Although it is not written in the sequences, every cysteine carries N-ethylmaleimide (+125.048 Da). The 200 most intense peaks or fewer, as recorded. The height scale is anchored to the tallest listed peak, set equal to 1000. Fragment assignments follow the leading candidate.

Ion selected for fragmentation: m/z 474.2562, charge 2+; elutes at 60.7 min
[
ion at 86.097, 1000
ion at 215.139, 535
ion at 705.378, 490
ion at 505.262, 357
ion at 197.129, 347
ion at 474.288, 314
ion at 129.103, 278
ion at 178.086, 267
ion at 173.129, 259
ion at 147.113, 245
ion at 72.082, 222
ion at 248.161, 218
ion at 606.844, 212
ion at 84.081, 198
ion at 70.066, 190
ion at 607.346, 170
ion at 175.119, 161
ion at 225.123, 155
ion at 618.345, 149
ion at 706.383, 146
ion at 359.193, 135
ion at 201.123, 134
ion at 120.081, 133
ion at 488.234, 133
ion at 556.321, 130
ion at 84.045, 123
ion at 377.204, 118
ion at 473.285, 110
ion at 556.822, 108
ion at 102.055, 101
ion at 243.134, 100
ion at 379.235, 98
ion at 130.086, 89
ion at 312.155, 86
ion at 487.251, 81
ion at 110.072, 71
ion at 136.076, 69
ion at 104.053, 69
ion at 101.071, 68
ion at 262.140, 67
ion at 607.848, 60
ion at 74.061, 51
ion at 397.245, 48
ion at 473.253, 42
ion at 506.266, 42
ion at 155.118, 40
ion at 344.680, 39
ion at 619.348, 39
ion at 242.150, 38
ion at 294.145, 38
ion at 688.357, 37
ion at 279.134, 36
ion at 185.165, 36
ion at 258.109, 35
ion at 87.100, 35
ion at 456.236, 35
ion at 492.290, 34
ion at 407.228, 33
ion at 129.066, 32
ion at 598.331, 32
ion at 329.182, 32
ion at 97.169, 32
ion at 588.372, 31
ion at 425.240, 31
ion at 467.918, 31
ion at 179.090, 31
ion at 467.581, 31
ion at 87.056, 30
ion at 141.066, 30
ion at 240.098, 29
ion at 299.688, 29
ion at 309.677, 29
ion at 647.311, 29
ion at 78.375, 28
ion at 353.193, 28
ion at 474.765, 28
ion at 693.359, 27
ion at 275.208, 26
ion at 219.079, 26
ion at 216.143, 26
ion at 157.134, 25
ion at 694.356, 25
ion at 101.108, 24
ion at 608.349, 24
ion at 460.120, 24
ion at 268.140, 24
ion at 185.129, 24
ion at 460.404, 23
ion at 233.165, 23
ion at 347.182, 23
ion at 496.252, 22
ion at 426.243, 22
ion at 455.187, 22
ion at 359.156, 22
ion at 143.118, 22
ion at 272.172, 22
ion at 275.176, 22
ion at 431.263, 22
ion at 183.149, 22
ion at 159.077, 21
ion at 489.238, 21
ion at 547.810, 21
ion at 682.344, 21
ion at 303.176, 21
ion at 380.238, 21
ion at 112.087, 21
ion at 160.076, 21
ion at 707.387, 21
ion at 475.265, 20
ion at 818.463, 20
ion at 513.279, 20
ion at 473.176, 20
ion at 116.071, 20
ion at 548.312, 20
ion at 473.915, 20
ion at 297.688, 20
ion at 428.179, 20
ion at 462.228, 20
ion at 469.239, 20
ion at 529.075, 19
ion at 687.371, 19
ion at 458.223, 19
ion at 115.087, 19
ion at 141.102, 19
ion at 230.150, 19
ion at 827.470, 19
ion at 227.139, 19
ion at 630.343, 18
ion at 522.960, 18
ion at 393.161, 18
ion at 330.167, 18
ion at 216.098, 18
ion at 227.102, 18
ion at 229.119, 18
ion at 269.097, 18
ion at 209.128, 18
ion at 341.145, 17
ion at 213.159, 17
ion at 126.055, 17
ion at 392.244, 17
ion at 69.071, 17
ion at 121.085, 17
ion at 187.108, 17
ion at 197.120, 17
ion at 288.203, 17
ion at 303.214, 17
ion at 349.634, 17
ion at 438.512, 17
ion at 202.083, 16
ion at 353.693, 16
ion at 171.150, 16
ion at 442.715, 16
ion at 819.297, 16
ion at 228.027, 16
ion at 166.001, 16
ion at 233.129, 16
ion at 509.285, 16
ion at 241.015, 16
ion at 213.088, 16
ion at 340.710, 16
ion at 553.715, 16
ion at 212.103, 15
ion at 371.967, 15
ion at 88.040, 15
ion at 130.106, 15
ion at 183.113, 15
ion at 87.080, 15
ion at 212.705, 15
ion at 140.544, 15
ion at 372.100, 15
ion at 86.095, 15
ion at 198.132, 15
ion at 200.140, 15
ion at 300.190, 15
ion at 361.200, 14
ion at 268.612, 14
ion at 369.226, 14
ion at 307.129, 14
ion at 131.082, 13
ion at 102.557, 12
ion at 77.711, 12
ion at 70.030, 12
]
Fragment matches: 147.113 is y1+; 248.161 is y2+; 377.204 is y3+; 505.262 is y4+; 618.345 is y5+; 309.677 is y5++; 705.378 is y6+; 353.193 is y6++; 818.463 is y7+; 243.134 is b2+; 330.167 is b3+; 129.103 is y1-H2O+; 130.086 is y1-NH3+; 230.150 is y2-H2O+; 359.193 is y3-H2O+; 487.251 is y4-H2O+; 488.234 is y4-NH3+; 687.371 is y6-H2O+; 688.357 is y6-NH3+; 344.680 is y6-NH3++; 225.123 is b2-H2O+; 312.155 is b3-H2O+; 425.240 is b4-H2O+; 682.344 is b6-H2O+; 102.055 is a1+; 215.139 is a2+; 173.129 is int LS-CO; 183.113 is int LS-H2O; 201.123 is int LS; 240.098 is int QE-H2O; 242.150 is int LQ; 258.109 is int QE; 329.182 is int SLQ; 341.145 is int QET-H2O; 359.156 is int QET; 458.223 is int SLQE; 74.061 is imm. T; 84.045 is imm. E-H2O; 84.081 is imm. K-NH3; 86.097 is imm. L/I; 101.071 is imm. Q; 101.108 is imm. K; 87.100 is imm. L/I M+1; 130.106 is y1-H2O+ M+1; 216.143 is a2+ M+1; 353.693 is y6++ M+1; 489.238 is y4-NH3+ M+1; 506.266 is y4+ M+1; 619.348 is y5+ M+1; 706.383 is y6+ M+1; 707.387 is y6+ M+2
Best candidate: ELSLQETK - 99%
Mods: none
Calculated mass: 946.4971 Da
Error: +0.8 ppm
Bonds covered: 7 of 7
Taxon: Drosophila melanogaster
Precursor neutral mass: 946.498 Da

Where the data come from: In terms of species, the sample is from Drosophila melanogaster. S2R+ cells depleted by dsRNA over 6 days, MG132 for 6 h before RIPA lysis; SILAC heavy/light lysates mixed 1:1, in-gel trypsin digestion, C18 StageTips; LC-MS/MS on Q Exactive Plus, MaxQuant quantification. The sample: strain: S2R+; material: cells; genotype: control knockdown (lacZ dsRNA). Protein cleavage by trypsin. Instrument: Q Exactive Plus (fragmentation by HCD).